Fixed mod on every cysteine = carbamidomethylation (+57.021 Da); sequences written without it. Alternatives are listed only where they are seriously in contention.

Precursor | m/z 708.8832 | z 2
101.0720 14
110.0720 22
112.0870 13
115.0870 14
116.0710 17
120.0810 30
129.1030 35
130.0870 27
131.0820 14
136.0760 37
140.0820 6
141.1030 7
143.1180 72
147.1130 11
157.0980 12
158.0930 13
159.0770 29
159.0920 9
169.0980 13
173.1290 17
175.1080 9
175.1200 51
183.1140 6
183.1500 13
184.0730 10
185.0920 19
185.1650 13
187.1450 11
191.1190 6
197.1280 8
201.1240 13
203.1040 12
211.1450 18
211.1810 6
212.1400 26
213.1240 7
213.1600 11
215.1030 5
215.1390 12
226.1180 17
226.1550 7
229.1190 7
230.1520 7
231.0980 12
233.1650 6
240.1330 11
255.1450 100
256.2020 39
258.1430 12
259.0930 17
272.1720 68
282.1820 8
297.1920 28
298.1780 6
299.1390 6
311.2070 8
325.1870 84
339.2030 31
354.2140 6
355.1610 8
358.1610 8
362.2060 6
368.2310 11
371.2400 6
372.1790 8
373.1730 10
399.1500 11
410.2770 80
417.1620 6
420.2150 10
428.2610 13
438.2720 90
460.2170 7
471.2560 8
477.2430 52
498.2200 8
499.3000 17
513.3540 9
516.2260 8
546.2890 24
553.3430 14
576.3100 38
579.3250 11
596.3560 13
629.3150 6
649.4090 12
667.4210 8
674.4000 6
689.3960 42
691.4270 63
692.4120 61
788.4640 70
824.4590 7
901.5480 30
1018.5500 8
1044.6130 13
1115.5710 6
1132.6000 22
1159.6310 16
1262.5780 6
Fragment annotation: y1 +R 175.12; y4 +GST 420.22; y5 +G 477.24; y6 +V 576.31; y7 +L 689.40; y8 +V 788.46; y9 +I 901.55; y10 +E[Methyl] 1044.61; y11 +D 1159.63; b2 +SA 159.08; b3 +V 258.14; b4 +D 373.17; b5 +E[Methyl] 516.23; b6 +I 629.32; y1-NH3 158.09; y5-NH3 460.22; b3-H2O 240.13; b4-H2O 355.16; b5-H2O 498.22; a2 131.08; a3 230.15; int(VDE[Methyl]) 358.16; int(DE[Methyl]I) 372.18; immonium R-NH3 112.09
Proposed sequence: SAVDE[Methyl]IVLVGGSTR 90%
Mods: methylation on E5; Calculated mass: 1415.7620 Da; Error: -7.2 ppm; Intensity explained: 24%; Cleavages seen: 10 of 13; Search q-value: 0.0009; Protein's organism: Neurospora crassa; Observed mass: 1415.752 Da; Residues the ladder does not order: S1-A2, G11-T13

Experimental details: The biological material was derived from Neurospora crassa. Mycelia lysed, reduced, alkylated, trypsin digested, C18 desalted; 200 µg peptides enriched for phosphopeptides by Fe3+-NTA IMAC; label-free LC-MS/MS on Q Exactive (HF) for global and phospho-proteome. Recorded for this sample: strain: FGSC 2489; genotype: wild type; medium: Vogel's salts, pre-grown on 2% sucrose; treatment: D-galacturonic acid + L-rhamnose; dose: 1 mM each; time: 2 minute. The peptides come from proteins digested with trypsin.